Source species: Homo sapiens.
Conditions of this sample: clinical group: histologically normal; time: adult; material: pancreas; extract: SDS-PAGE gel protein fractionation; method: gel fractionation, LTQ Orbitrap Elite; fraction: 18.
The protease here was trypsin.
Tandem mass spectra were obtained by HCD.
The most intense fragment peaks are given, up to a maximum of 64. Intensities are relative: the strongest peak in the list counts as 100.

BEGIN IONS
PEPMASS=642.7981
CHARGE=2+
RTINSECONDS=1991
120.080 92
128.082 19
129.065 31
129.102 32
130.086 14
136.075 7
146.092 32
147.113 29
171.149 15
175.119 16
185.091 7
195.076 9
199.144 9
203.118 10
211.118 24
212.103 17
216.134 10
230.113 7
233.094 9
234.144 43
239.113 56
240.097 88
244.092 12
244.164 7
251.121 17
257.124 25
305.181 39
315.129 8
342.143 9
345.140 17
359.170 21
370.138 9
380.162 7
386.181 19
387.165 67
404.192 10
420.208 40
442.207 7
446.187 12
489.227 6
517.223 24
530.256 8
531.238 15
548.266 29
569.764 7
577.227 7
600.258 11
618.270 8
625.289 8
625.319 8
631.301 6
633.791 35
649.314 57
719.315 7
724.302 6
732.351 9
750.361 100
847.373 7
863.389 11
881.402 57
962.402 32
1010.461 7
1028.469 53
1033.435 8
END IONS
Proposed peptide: QQFMTTQDASK
Confidence: high
Modifications: none; Chemical formula: C53H85N15O20S; Precursor error: +0.0 ppm; Backbone bonds with an ion: 9 of 10; From protein: Secretagogin (SCGN, O76038); Organism: Homo sapiens; Measured neutral mass: 1283.582 Da
Matched peaks:
| m/z | ion |
|---|---|
| 750.361 | y7+ |
| 120.080 | imm F |
| 240.097 | b2-NH3+ |
| 387.165 | b3-NH3+ |
| 881.402 | y8+ |
| 649.314 | y6+ |
| 239.113 | b2-H2O+ |
| 1028.469 | y9+ |
| 234.144 | y2+ |
| 420.208 | y4+ |
| 305.181 | y3+ |
| 633.791 | parent-H2O++ |
| 129.102 | y1-H2O+ |
| 962.402 | b8-H2O+ |
| 147.113 | y1+ |
| 548.266 | y5+ |
| 257.124 | b2+ |
| 517.223 | b4-H2O+ |
| 386.181 | b3-H2O+ |
| 212.103 | int. TQ-H2O |
| 345.140 | int. TQD |
| 531.238 | y5-NH3+ |
| 130.086 | y1-NH3+ |
| 244.092 | int. QD |
| 446.187 | int. TTQD |
| 863.389 | y8-H2O+ |
| 216.134 | y2-H2O+ |
| 404.192 | b3+ |
| 732.351 | y7-H2O+ |
| 233.094 | int. MT |
| 530.256 | y5-H2O+ |
| 315.129 | int. QDA |
| 1033.435 | b9-H2O+ |
| 618.270 | b5-H2O+ |
| 230.113 | int. TQ |
| 1010.461 | y9-H2O+ |
| 569.764 | y10-H2O++ |
| 380.162 | int. FMT |
| 847.373 | b7-H2O+ |
| 719.315 | b6-H2O+ |
| 631.301 | y6-H2O+ |